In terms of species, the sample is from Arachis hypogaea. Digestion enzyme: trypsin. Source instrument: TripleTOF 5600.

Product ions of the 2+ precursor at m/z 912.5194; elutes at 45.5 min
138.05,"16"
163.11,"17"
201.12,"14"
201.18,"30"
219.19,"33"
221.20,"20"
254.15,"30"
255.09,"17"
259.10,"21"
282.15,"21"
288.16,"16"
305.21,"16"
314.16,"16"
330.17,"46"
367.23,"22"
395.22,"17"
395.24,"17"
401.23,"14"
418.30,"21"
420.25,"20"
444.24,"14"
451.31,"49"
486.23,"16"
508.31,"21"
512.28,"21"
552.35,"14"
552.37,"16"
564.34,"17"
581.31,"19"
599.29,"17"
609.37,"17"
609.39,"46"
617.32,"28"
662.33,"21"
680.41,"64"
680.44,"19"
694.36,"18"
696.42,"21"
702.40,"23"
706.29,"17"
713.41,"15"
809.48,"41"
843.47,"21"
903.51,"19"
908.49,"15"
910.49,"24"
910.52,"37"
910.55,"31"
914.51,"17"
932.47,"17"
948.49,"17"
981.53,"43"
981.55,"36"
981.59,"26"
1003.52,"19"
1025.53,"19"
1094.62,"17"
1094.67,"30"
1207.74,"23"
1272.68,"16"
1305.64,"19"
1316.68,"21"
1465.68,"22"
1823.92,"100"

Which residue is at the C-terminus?
Lysine, i.e. K.

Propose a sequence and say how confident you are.
TDLISSLLATEAGTK(itraq8) (99%)

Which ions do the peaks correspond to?
- 330.17: b3
- 451.31: y1
- 552.37: y2
- 599.29: b6-H2O
- 609.39: y3
- 617.32: b6
- 680.41: y4
- 809.48: y5
- 843.47: b8
- 903.51: prec-H2O^2
- 910.52: y6
- 914.51: b9
- 981.55: y7
- 1094.62: y8
- 1207.74: y9
- 1272.68: b13